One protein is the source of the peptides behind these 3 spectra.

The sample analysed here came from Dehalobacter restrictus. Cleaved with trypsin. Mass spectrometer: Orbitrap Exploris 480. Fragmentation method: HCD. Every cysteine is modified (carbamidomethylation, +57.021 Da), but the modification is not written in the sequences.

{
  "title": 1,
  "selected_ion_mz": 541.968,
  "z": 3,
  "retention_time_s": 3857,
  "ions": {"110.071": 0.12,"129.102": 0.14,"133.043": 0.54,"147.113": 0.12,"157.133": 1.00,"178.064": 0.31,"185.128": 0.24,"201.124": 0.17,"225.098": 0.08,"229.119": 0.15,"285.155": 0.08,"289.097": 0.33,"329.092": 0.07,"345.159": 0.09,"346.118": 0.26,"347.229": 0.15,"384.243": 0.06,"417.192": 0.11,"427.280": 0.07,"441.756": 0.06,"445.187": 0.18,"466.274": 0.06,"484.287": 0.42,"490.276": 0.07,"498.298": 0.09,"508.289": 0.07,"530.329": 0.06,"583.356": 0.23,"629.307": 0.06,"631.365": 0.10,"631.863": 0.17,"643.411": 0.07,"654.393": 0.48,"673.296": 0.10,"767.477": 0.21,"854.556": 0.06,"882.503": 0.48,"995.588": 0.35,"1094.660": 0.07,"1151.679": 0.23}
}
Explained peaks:
mz,ion
110.07,H immonium
129.10,y1-H2O
133.04,C(cam) immonium
147.11,y1
157.13,a2
185.13,b2
201.12,SL internal
225.10,HS internal
229.12,ID internal
285.16,QGV internal
289.10,CQ internal
345.16,b3
346.12,CQG internal
347.23,y3
384.24,y7²⁺
441.76,y8²⁺
445.19,CQGV internal
466.27,y4-H2O
484.29,y4
498.30,y9²⁺
583.36,y5
629.31,b6
631.37,y12-H2O²⁺
631.86,y12-NH3²⁺
654.39,y6
767.48,y7
882.50,y8
995.59,y9
1094.66,y10
1151.68,y11
Candidates, best first:
* ALCQGVIDIAVHSLK, probability 99%

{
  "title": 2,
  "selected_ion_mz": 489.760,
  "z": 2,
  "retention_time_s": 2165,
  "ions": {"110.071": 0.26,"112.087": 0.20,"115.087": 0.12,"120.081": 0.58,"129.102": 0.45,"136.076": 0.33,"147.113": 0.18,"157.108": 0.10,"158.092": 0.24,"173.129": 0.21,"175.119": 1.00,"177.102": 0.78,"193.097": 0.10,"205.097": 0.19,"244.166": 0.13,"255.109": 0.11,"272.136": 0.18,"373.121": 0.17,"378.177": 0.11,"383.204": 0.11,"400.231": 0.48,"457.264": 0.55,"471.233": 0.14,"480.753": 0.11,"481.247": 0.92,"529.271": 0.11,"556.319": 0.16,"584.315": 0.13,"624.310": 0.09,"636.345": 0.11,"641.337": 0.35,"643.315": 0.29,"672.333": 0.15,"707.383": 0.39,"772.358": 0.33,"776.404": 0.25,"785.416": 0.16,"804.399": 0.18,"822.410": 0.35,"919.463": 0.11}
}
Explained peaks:
mz,ion
112.09,R-NH3 immonium
136.08,Y immonium
157.11,y1-H2O
158.09,y1-NH3
175.12,y1
255.11,b2-NH3
272.14,b2
378.18,y3-NH3
471.23,b5
480.75,precursor-H2O²⁺
481.25,precursor-NH3²⁺
556.32,a6
584.32,b6
624.31,b7-NH3
636.35,y6
641.34,b7
707.38,y7
776.40,a8
804.40,b8
822.41,y8
Candidates, best first:
* RDAAGIGYR, probability 99%
Further peaks fit a co-eluting peptide: GFENEPQR (2+), giving b2 205.10, y3 400.23, y4 529.27, y5 643.32, y6 772.36

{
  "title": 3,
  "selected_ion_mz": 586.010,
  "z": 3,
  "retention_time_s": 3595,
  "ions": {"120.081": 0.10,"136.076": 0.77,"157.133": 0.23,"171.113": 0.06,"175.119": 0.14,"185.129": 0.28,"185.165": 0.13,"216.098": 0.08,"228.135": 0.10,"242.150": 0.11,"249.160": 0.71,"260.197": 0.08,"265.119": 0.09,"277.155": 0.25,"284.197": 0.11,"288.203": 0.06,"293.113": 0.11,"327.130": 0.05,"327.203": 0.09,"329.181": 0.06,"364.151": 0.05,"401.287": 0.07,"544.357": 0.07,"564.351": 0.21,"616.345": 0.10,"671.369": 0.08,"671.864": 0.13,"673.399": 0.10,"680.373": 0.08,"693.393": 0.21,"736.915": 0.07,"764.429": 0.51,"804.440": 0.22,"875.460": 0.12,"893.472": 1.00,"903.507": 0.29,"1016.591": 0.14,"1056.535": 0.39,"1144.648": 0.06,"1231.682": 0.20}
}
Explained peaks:
mz,ion
157.13,a2
185.13,b2
284.20,b3
329.18,IQS internal
544.36,y4
616.35,y10²⁺
671.37,y11-H2O²⁺
671.86,y11-NH3²⁺
673.40,y5
680.37,y11²⁺
736.92,y12²⁺
804.44,y6
903.51,y7
1016.59,y8
1144.65,y9
1231.68,y10
Candidates, best first:
* LAVIQSQIVMEQIRK, probability 99%

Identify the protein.
Porphobilinogen deaminase (hemC, A0A857DMG3).

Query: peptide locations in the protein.
LAVIQSQIVMEQIRK (15-29), ALCQGVIDIAVHSLK (69-83), RDAAGIGYR (280-288).

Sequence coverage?
The protein has 298 residues and they cover 39 of them (13%).